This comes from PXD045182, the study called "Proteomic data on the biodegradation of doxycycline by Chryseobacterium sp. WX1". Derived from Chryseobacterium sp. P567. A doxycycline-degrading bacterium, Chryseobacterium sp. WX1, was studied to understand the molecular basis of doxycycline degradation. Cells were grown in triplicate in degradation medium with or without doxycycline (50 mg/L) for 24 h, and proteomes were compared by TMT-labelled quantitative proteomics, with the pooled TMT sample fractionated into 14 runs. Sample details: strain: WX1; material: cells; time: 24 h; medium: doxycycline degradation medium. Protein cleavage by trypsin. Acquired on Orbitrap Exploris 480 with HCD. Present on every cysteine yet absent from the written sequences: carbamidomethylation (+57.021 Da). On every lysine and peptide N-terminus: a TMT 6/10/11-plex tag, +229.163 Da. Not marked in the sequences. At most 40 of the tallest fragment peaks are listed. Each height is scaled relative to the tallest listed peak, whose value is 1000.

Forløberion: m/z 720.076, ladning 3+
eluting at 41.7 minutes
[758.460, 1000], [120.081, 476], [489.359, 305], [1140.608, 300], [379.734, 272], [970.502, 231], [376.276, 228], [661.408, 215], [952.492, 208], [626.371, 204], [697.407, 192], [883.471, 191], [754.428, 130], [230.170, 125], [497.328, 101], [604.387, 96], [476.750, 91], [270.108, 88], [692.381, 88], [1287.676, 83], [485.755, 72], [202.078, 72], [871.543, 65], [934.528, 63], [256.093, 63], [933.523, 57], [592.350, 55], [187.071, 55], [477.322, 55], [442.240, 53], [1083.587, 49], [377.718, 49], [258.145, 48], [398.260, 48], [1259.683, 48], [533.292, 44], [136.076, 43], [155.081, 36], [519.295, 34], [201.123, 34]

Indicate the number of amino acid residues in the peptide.
17 residues.

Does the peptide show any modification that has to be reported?
No, none to report.

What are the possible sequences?
PAVEAGESLGFLPGDLK
Chance of being right: 99%

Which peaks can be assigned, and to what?
120.081 is imm(F); 155.081 is int. PG; 187.071 is int. GE; 201.123 is int. SL; 230.170 is whole tag; 258.145 is int. SLG; 270.108 is int. PGD; 376.276 is y1+; 379.734 is y5++; 398.260 is b2+; 489.359 is y2+; 497.328 is b3+; 604.387 is y3+; 626.371 is b4+; 661.408 is y4+; 697.407 is b5+; 754.428 is b6+; 758.460 is y5+; 871.543 is y6+; 883.471 is b7+; 952.492 is b8-H2O+; 970.502 is b8+; 1083.587 is b9+; 1140.608 is b10+; 1259.683 is a11+; 1287.676 is b11+

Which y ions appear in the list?
y1, y2, y3, y4, y5 and y6.

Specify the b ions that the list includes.
b2, b3, b4, b5, b6, b7, b8, b9, b10 and b11.

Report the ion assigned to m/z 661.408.
The signal at m/z 661.408 corresponds to y4+, namely the last 4 residues (GDLK), charge 1+.